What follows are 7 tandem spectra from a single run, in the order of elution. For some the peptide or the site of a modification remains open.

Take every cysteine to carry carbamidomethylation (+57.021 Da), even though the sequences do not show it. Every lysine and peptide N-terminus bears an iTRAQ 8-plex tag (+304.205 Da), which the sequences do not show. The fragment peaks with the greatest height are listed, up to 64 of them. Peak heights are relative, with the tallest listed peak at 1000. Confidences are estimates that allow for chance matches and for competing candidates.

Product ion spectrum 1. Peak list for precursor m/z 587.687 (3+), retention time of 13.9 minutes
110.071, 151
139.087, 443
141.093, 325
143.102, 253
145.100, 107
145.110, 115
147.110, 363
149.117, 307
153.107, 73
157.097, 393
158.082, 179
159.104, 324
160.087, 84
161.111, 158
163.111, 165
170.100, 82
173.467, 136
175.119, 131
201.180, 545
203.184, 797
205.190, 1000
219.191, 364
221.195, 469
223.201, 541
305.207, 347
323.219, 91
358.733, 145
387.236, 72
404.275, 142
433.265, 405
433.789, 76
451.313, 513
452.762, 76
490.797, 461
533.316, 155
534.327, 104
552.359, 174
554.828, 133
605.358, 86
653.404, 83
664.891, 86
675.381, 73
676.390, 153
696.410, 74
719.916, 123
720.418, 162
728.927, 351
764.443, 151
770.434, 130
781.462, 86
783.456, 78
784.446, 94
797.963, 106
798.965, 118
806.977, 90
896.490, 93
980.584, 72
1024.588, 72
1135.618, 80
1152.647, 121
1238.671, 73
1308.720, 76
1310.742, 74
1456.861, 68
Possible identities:
1) QKDQTTK [secure, 99%]
Neutral mass: 1760.039 Da
Order not shown by the fragments: none
Assigned peaks:
110.071, 151 none
139.087, 443 none
141.093, 325 none
143.102, 253 none
145.100, 107 none
145.110, 115 none
147.110, 363 none
149.117, 307 none
153.107, 73 none
157.097, 393 none
158.082, 179 none
159.104, 324 none
160.087, 84 none
161.111, 158 none
163.111, 165 none
170.100, 82 none
173.467, 136 none
175.119, 131 none
201.180, 545 none
203.184, 797 none
205.190, 1000 none
219.191, 364 none
221.195, 469 none
223.201, 541 none
305.207, 347 whole tag
323.219, 91 none
358.733, 145 none
387.236, 72 none
404.275, 142 none
433.265, 405 b1
433.789, 76 none
451.313, 513 y1
452.762, 76 none
490.797, 461 b3++
533.316, 155 none
534.327, 104 none
552.359, 174 y2
554.828, 133 b4++
605.358, 86 b5++
653.404, 83 y3
664.891, 86 y6++
675.381, 73 none
676.390, 153 none
696.410, 74 none
719.916, 123 none
720.418, 162 none
728.927, 351 none
764.443, 151 y4-NH3
770.434, 130 none
781.462, 86 y4
783.456, 78 none
784.446, 94 none
797.963, 106 none
798.965, 118 none
806.977, 90 none
896.490, 93 y5
980.584, 72 b3
1024.588, 72 none
1135.618, 80 none
1152.647, 121 none
1238.671, 73 none
1308.720, 76 none
1310.742, 74 b6
1456.861, 68 none

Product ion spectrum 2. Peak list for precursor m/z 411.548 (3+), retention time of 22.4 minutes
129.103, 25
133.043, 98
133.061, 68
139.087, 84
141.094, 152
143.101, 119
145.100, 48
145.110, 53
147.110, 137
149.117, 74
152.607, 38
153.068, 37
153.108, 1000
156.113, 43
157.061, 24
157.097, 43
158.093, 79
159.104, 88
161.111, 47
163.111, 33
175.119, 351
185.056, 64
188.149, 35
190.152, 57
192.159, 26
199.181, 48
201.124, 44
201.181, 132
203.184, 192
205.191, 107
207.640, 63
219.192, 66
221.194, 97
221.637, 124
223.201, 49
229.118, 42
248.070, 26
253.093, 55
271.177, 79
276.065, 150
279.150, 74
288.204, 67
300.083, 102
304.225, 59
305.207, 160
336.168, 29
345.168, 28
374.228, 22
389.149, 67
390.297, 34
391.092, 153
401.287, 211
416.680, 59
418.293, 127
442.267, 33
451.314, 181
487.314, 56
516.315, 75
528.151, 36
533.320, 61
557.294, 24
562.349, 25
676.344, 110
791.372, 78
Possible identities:
1) HDCDLLR [secure, 99%]
Neutral mass: 1231.622 Da
Order not shown by the fragments: none
Assigned peaks:
129.103, 25 none
133.043, 98 immonium C(cam)
133.061, 68 none
139.087, 84 none
141.094, 152 none
143.101, 119 none
145.100, 48 none
145.110, 53 none
147.110, 137 none
149.117, 74 none
152.607, 38 none
153.068, 37 none
153.108, 1000 none
156.113, 43 none
157.061, 24 none
157.097, 43 none
158.093, 79 y1-NH3
159.104, 88 none
161.111, 47 none
163.111, 33 none
175.119, 351 y1
185.056, 64 none
188.149, 35 none
190.152, 57 none
192.159, 26 none
199.181, 48 none
201.124, 44 none
201.181, 132 none
203.184, 192 none
205.191, 107 none
207.640, 63 none
219.192, 66 none
221.194, 97 none
221.637, 124 b1++
223.201, 49 none
229.118, 42 none
248.070, 26 none
253.093, 55 none
271.177, 79 y2-NH3
276.065, 150 none
279.150, 74 b2++
288.204, 67 y2
300.083, 102 none
304.225, 59 none
305.207, 160 none
336.168, 29 none
345.168, 28 none
374.228, 22 none
389.149, 67 CDL internal
390.297, 34 none
391.092, 153 DCD internal
401.287, 211 y3
416.680, 59 b4++
418.293, 127 none
442.267, 33 b1
451.314, 181 none
487.314, 56 none
516.315, 75 y4
528.151, 36 none
533.320, 61 none
557.294, 24 b2
562.349, 25 none
676.344, 110 y5
791.372, 78 y6

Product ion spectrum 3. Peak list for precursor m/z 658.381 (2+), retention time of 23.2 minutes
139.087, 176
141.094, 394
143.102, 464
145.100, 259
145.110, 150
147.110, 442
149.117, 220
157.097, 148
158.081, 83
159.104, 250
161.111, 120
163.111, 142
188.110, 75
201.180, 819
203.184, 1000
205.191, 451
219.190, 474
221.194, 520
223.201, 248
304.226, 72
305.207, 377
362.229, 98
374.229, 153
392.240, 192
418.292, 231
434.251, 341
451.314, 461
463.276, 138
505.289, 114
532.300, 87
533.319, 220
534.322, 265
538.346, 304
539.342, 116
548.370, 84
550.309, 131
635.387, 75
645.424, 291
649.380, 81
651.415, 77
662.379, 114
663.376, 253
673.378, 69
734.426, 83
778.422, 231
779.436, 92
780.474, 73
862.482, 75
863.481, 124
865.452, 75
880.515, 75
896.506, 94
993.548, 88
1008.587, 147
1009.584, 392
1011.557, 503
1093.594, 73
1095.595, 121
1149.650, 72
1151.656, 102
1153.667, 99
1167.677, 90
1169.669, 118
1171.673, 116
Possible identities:
1) SASLDSK [favoured, 65%]
2) SASVESK [outside chance, 5%]
Neutral mass: 1314.747 Da
Assigned peaks (first sequence):
139.087, 176 none
141.094, 394 none
143.102, 464 none
145.100, 259 none
145.110, 150 none
147.110, 442 none
149.117, 220 none
157.097, 148 none
158.081, 83 none
159.104, 250 none
161.111, 120 none
163.111, 142 none
188.110, 75 none
201.180, 819 none
203.184, 1000 none
205.191, 451 none
219.190, 474 none
221.194, 520 none
223.201, 248 none
304.226, 72 none
305.207, 377 none
362.229, 98 none
374.229, 153 none
392.240, 192 b1
418.292, 231 none
434.251, 341 none
451.314, 461 y1
463.276, 138 b2
505.289, 114 none
532.300, 87 b3-H2O
533.319, 220 none
534.322, 265 none
538.346, 304 y2
539.342, 116 none
548.370, 84 none
550.309, 131 b3
635.387, 75 none
645.424, 291 none
649.380, 81 parent-H2O++
651.415, 77 none
662.379, 114 none
663.376, 253 none
673.378, 69 none
734.426, 83 none
778.422, 231 b5
779.436, 92 none
780.474, 73 none
862.482, 75 none
863.481, 124 none
865.452, 75 b6
880.515, 75 none
896.506, 94 none
993.548, 88 none
1008.587, 147 none
1009.584, 392 none
1011.557, 503 none
1093.594, 73 none
1095.595, 121 none
1149.650, 72 none
1151.656, 102 none
1153.667, 99 none
1167.677, 90 none
1169.669, 118 none
1171.673, 116 none

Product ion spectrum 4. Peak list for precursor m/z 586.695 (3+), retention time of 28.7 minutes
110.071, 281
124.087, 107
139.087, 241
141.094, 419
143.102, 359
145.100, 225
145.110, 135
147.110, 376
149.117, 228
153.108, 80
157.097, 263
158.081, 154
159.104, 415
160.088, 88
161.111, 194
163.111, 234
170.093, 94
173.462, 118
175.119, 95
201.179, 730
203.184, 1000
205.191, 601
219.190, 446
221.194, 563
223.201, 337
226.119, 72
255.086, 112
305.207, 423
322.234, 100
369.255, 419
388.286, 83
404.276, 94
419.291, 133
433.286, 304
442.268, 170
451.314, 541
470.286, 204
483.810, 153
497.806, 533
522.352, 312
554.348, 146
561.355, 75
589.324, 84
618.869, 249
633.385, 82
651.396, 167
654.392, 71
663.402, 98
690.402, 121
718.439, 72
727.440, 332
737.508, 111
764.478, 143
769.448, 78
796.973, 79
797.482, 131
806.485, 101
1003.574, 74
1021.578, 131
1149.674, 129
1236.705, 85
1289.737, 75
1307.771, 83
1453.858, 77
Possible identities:
1) KQELEAK [secure, 99%]
Neutral mass: 1757.063 Da
Order not shown by the fragments: none
Assigned peaks:
110.071, 281 none
124.087, 107 none
139.087, 241 none
141.094, 419 none
143.102, 359 none
145.100, 225 none
145.110, 135 none
147.110, 376 none
149.117, 228 none
153.108, 80 none
157.097, 263 none
158.081, 154 none
159.104, 415 none
160.088, 88 none
161.111, 194 none
163.111, 234 none
170.093, 94 none
173.462, 118 none
175.119, 95 none
201.179, 730 none
203.184, 1000 none
205.191, 601 none
219.190, 446 none
221.194, 563 none
223.201, 337 none
226.119, 72 none
255.086, 112 none
305.207, 423 none
322.234, 100 none
369.255, 419 b1++
388.286, 83 none
404.276, 94 none
419.291, 133 none
433.286, 304 b2++
442.268, 170 none
451.314, 541 y1
470.286, 204 none
483.810, 153 none
497.806, 533 b3++
522.352, 312 y2
554.348, 146 b4++
561.355, 75 none
589.324, 84 none
618.869, 249 b5++
633.385, 82 y3-H2O
651.396, 167 y3
654.392, 71 b6++
663.402, 98 none
690.402, 121 none
718.439, 72 none
727.440, 332 none
737.508, 111 b1
764.478, 143 y4
769.448, 78 none
796.973, 79 none
797.482, 131 none
806.485, 101 none
1003.574, 74 y6-H2O
1021.578, 131 y6
1149.674, 129 none
1236.705, 85 none
1289.737, 75 none
1307.771, 83 b6
1453.858, 77 none

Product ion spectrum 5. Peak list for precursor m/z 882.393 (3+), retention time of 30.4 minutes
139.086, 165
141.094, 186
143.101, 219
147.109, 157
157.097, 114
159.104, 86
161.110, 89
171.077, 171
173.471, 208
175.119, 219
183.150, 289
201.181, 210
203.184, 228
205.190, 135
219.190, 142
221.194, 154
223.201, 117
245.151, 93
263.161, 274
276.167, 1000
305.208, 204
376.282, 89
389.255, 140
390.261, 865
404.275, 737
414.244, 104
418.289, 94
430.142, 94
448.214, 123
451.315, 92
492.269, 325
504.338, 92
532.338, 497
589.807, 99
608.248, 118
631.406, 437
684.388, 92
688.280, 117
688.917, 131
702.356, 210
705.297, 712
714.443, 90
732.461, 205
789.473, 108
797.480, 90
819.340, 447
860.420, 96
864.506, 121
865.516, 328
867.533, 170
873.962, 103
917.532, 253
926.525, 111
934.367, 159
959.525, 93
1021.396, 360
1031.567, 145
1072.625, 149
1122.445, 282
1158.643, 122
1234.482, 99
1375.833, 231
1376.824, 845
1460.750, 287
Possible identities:
1) VQVTGQNM[Oxidation]GCQTSDNPCGDTR [secure, 99%]
Neutral mass: 2644.157 Da
Order not shown by the fragments: M8-Q11, G18-D19
Assigned peaks:
139.086, 165 none
141.094, 186 none
143.101, 219 none
147.109, 157 none
157.097, 114 none
159.104, 86 none
161.110, 89 none
171.077, 171 none
173.471, 208 none
175.119, 219 y1
183.150, 289 none
201.181, 210 none
203.184, 228 none
205.190, 135 none
219.190, 142 none
221.194, 154 none
223.201, 117 none
245.151, 93 none
263.161, 274 none
276.167, 1000 y2
305.208, 204 none
376.282, 89 a1
389.255, 140 none
390.261, 865 none
404.275, 737 b1
414.244, 104 none
418.289, 94 none
430.142, 94 none
448.214, 123 y4
451.315, 92 none
492.269, 325 none
504.338, 92 a2
532.338, 497 b2
589.807, 99 none
608.248, 118 y5
631.406, 437 b3
684.388, 92 none
688.280, 117 none
688.917, 131 none
702.356, 210 none
705.297, 712 y6
714.443, 90 b4-H2O
732.461, 205 b4
789.473, 108 b5
797.480, 90 none
819.340, 447 y7
860.420, 96 none
864.506, 121 none
865.516, 328 none
867.533, 170 none
873.962, 103 none
917.532, 253 b6
926.525, 111 none
934.367, 159 y8
959.525, 93 none
1021.396, 360 y9
1031.567, 145 b7
1072.625, 149 none
1122.445, 282 y10
1158.643, 122 none
1234.482, 99 none
1375.833, 231 none
1376.824, 845 none
1460.750, 287 none

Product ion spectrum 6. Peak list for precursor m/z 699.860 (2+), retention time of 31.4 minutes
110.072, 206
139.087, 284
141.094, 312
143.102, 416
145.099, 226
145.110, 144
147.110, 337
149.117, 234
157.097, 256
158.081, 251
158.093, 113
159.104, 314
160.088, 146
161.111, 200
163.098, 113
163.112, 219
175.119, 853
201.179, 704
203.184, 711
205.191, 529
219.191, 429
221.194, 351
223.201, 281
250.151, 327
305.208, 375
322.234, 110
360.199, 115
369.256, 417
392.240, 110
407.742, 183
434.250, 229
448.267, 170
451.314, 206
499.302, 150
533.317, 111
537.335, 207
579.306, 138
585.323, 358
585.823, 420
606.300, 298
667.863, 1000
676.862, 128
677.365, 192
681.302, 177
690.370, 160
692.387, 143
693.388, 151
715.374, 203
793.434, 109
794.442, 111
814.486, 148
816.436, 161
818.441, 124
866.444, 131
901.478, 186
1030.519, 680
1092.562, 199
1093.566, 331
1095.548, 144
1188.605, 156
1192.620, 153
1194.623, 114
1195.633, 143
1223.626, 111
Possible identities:
1) EM[Oxidation]LTTQAER [probable, 90%]
Neutral mass: 1397.705 Da
Order not shown by the fragments: L3-A7
Assigned peaks:
110.072, 206 none
139.087, 284 none
141.094, 312 none
143.102, 416 none
145.099, 226 none
145.110, 144 none
147.110, 337 none
149.117, 234 none
157.097, 256 none
158.081, 251 none
158.093, 113 y1-NH3
159.104, 314 none
160.088, 146 none
161.111, 200 none
163.098, 113 none
163.112, 219 none
175.119, 853 y1
201.179, 704 none
203.184, 711 none
205.191, 529 none
219.191, 429 none
221.194, 351 none
223.201, 281 none
250.151, 327 none
305.208, 375 none
322.234, 110 none
360.199, 115 none
369.256, 417 none
392.240, 110 none
407.742, 183 none
434.250, 229 b1
448.267, 170 none
451.314, 206 none
499.302, 150 none
533.317, 111 none
537.335, 207 none
579.306, 138 none
585.323, 358 none
585.823, 420 none
606.300, 298 none
667.863, 1000 parent-CH4SO++
676.862, 128 none
677.365, 192 none
681.302, 177 none
690.370, 160 none
692.387, 143 none
693.388, 151 none
715.374, 203 none
793.434, 109 none
794.442, 111 none
814.486, 148 none
816.436, 161 none
818.441, 124 y7
866.444, 131 none
901.478, 186 y8-CH4SO
1030.519, 680 none
1092.562, 199 none
1093.566, 331 none
1095.548, 144 b7
1188.605, 156 none
1192.620, 153 none
1194.623, 114 none
1195.633, 143 none
1223.626, 111 none

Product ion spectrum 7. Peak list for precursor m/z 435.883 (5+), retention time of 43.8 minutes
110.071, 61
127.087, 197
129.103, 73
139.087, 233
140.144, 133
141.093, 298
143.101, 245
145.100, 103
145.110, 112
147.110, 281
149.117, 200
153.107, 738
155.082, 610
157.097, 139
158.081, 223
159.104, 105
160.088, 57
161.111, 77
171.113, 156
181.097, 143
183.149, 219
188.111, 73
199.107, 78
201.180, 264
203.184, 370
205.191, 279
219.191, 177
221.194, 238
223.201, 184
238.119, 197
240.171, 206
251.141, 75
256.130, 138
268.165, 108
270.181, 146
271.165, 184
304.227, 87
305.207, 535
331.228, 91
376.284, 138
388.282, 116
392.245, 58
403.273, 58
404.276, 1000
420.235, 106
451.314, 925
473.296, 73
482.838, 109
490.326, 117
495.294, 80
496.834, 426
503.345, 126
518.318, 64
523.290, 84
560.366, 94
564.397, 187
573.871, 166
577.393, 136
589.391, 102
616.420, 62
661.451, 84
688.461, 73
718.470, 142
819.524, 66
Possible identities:
1) VVGKPGIPTGPIK [secure, 99%]
Neutral mass: 2174.379 Da
Order not shown by the fragments: P5-G6, I7-P8
Assigned peaks:
110.071, 61 none
127.087, 197 none
129.103, 73 none
139.087, 233 none
140.144, 133 none
141.093, 298 none
143.101, 245 none
145.100, 103 none
145.110, 112 none
147.110, 281 none
149.117, 200 none
153.107, 738 none
155.082, 610 none
157.097, 139 none
158.081, 223 none
159.104, 105 none
160.088, 57 none
161.111, 77 none
171.113, 156 none
181.097, 143 none
183.149, 219 none
188.111, 73 none
199.107, 78 none
201.180, 264 none
203.184, 370 none
205.191, 279 none
219.191, 177 none
221.194, 238 none
223.201, 184 none
238.119, 197 none
240.171, 206 none
251.141, 75 none
256.130, 138 none
268.165, 108 PGI internal
270.181, 146 none
271.165, 184 none
304.227, 87 none
305.207, 535 whole tag
331.228, 91 y3++
376.284, 138 a1
388.282, 116 none
392.245, 58 none
403.273, 58 none
404.276, 1000 b1
420.235, 106 none
451.314, 925 y1
473.296, 73 none
482.838, 109 none
490.326, 117 none
495.294, 80 none
496.834, 426 b4++
503.345, 126 b2
518.318, 64 none
523.290, 84 none
560.366, 94 b3
564.397, 187 y2
573.871, 166 b6++
577.393, 136 none
589.391, 102 VGK internal
616.420, 62 none
661.451, 84 y3
688.461, 73 none
718.470, 142 y4
819.524, 66 y5

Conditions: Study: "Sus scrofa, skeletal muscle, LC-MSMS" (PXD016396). The sample was prepared from Sus scrofa domesticus. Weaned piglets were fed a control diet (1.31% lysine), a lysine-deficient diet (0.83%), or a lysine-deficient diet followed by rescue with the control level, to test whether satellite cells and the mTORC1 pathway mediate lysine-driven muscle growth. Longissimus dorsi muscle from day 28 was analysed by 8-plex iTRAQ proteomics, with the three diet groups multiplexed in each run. The sample: run type: fraction series; strain: Duroc x Landrace x Large White crossbred; material: longissimus dorsi skeletal muscle; multiplexed diets: control (1.31% lysine), lysine deficiency (0.83% lysine), lysine rescue, pooled reference; fraction: 8. The digestion used trypsin. Acquired on Orbitrap Fusion with HCD.